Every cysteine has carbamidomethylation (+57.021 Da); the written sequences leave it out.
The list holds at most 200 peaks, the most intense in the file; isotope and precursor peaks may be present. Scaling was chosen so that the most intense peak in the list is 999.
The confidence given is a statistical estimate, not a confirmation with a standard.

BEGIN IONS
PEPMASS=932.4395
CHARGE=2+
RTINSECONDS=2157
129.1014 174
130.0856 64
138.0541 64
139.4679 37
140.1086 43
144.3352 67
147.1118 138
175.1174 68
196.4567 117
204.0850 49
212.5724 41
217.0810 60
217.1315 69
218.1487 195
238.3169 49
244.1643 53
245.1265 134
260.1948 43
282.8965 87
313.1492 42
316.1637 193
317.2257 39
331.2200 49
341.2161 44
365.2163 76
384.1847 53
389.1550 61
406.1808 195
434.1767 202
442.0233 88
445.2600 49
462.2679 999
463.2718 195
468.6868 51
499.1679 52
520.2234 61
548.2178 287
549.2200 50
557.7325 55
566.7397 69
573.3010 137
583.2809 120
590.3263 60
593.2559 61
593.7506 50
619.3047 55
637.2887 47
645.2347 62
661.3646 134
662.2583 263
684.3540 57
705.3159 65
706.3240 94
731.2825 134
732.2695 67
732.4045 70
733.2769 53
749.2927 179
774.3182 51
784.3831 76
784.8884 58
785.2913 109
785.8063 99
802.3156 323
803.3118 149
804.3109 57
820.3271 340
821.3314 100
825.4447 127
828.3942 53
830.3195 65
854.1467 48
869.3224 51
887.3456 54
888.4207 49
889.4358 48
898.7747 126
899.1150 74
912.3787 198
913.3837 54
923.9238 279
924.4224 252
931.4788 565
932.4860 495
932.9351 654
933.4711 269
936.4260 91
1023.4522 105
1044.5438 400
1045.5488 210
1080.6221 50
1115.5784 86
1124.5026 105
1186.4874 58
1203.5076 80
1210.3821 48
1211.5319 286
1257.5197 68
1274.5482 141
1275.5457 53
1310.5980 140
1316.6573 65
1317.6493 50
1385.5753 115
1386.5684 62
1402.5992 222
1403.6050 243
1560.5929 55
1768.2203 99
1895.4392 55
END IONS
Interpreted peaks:
129.1014,y1-H2O
130.0856,y1-NH3
147.1118,y1
217.1315,int(PF-CO)
218.1487,y2
245.1265,int(PF)
313.1492,int(PNT)
316.1637,int(PFA)
365.2163,y3
384.1847,int(APNT)
406.1808,a4
434.1767,b4
462.2679,y4
463.2718,y4 13C
520.2234,a5
548.2178,b5
549.2200,b5 13C
557.7325,b11-H2O++
566.7397,b11++
573.3010,y5-NH3
583.2809,int(PNTAAQ)
590.3263,y5
593.2559,b12-H2O++
645.2347,b6-NH3
661.3646,y6
662.2583,b6
731.2825,b7-H2O
732.2695,b7-NH3
732.4045,y7
733.2769,b7-NH3 13C
749.2927,b7
784.3831,y15++
784.8884,y15++ 13C
802.3156,b8-H2O
803.3118,b8-H2O 13C
804.3109,b8-H2O 13C2
820.3271,b8
821.3314,b8 13C
923.9238,prec-NH3++
924.4224,prec-NH3++ 13C
1044.5438,y10
1045.5488,y10 13C
1115.5784,y11
1186.4874,b12-NH3
1203.5076,b12
1257.5197,b13-NH3
1274.5482,b13
1275.5457,b13 13C
1316.6573,y13
1317.6493,y13 13C
1385.5753,b14-NH3
1386.5684,b14-NH3 13C
1402.5992,b14
1403.6050,b14 13C
Proposed peptide: (-17.03)-QANHNNSAPNTAAQPFAK
Confidence: near certain, 99%
Modifications: cyclisation to pyroglutamate on the N-terminus
Formula: C79H118N26O27
Calculated mass: 1862.8660 Da
Mass error: -0.8 ppm
Bonds covered: 13 of 17
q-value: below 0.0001
Source protein: Zyxin (zyx, A0A671WFN3)
Location: 246-263
Observed mass: 1862.864 Da

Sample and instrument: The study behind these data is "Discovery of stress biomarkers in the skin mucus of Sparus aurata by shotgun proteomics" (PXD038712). The biological material was derived from Sparus aurata. Recorded for this sample: material: skin mucus; treatment: hypoxia. The proteins had been digested by trypsin. MS used: Q Exactive.